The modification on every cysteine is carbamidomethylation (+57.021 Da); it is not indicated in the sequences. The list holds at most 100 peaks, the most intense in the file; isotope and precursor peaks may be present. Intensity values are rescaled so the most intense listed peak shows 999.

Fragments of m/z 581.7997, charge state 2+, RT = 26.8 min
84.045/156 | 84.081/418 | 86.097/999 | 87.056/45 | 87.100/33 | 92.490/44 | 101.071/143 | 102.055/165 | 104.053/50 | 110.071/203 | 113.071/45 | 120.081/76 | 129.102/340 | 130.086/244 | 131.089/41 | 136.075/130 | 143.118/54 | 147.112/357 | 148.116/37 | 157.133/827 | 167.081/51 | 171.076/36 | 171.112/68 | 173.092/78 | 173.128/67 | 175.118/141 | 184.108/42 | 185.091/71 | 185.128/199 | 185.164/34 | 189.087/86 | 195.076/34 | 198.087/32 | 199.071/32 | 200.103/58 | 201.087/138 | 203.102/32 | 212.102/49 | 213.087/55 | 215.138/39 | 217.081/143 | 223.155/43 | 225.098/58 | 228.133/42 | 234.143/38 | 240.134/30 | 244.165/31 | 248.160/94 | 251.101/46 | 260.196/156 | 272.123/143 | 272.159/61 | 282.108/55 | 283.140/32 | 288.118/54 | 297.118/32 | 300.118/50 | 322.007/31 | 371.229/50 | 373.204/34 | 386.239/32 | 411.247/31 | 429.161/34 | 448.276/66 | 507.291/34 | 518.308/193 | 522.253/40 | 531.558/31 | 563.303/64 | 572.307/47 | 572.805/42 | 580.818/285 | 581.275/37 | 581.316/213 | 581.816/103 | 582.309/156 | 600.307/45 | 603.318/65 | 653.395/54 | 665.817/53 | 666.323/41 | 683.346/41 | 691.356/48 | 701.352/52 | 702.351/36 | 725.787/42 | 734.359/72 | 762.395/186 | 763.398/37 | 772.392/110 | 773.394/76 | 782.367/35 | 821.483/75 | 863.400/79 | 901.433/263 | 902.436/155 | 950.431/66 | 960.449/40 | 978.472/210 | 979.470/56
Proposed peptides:
#1 AISEAQDSITK: 99%
Modified residues: none; Monoisotopic mass: 1161.5877 Da; Error: -2.5 ppm; Explained intensity: 47%; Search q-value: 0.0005; Protein's organism: Sparus aurata; Measured neutral mass: 1161.585 Da; Residues the ladder does not order: A1-I2, S8-I9
Fragment ions:
  84.045 immonium E-H2O
  84.081 immonium K-NH3
  86.097 immonium L/I
  87.100 immonium L/I isotope
  101.071 immonium Q
  102.055 immonium E
  129.102 y(1)-H2O
  130.086 y(1)-NH3
  131.089 y(1)-NH3 isotope
  147.112 y(1)
  148.116 y(1) isotope
  157.133 a(2)
  185.128 b(2)
  244.165 a(3)
  248.160 y(2)
  272.159 b(3)
  288.118 internal SEA
  448.276 y(4)
  563.303 y(5)
  691.356 y(6)
  762.395 y(7)
  763.398 y(7) isotope
  978.472 y(9)
  979.470 y(9) isotope
Further peaks fit a co-eluting peptide: NRESLTAEIK (2+, m/z 580.82): y(2) 260.196, b(5) 600.307, b(6) 701.352, b(7) 772.392, b(8) 901.433

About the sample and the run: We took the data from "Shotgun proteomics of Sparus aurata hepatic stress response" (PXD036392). The sample comes from Sparus aurata. Digestion: trypsin. The instrument was Q Exactive.